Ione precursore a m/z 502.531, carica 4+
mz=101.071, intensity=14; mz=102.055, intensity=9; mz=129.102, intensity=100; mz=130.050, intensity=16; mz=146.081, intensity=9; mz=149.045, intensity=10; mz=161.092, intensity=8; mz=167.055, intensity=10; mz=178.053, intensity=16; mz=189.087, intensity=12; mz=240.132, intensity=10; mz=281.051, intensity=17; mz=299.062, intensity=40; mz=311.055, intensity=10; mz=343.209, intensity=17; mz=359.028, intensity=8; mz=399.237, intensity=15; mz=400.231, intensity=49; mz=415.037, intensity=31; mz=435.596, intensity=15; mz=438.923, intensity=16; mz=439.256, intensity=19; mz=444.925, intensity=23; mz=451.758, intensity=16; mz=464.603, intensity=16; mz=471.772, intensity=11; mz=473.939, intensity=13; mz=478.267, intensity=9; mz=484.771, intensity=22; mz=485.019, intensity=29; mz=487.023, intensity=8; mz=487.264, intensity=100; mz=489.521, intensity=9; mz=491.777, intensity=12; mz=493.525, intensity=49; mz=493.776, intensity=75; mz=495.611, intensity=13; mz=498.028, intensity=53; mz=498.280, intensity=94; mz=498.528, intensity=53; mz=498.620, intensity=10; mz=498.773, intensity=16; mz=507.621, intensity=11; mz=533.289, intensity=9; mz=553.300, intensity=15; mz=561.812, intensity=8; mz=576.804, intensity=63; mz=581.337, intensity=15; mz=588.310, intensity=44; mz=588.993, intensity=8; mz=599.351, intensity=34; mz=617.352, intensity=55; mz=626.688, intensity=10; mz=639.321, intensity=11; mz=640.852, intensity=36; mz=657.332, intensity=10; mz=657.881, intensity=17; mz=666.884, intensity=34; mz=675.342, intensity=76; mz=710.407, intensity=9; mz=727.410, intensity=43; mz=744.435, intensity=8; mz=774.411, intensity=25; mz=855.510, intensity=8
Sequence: (+42.01)-SIRVTQKSYKVSTSGPRA
Est. probability: 99%
Modified residues: acetylation on the N-terminus
Theoretical neutral mass: 2006.0909 Da
Explained intensity: 63%
Bond coverage: 14 of 17
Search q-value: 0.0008
Protein match: Keratin, type II cytoskeletal 8 (KRT8, P05787)
Neutral mass: 2006.095 Da
Residues the ladder does not order: V4-T5, P16-A18
Assignments:
ion	m/z
Imm-Q	101.071
a1+	102.055
b1+	130.050
internal ST-CO	161.092
internal ST	189.087
y3+	343.209
b3+	399.237
y4+	400.231
b11+++	444.925
y9++	451.758
b8++	471.772
b12+++	473.939
internal SYKV	478.267
y5+	487.264
p-H2O++++	498.028
p-NH3++++	498.280
p-NH3++++ iso1	498.528
b13+++	507.621
y10++	533.289
b9++	553.300
y11++	576.804
b5-H2O+	581.337
y6+	588.310
y16+++	588.993
b5+	599.351
b10++	617.352
y17+++	626.688
y12++	640.852
y7-H2O+	657.332
b11-H2O++	657.881
b11++	666.884
y7+	675.342
b12++	710.407
b6+	727.410
y8+	774.411
b7+	855.510

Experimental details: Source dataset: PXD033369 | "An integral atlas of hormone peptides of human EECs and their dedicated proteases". The sample comes from Homo sapiens. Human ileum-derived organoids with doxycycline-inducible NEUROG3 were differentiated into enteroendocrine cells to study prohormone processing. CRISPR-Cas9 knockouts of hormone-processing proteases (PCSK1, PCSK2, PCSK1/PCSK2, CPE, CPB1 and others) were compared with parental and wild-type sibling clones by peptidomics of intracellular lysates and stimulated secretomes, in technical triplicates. Sample details: genotype: CPE knockout. The samples were not digested with a protease. Measured on Orbitrap Exploris 480.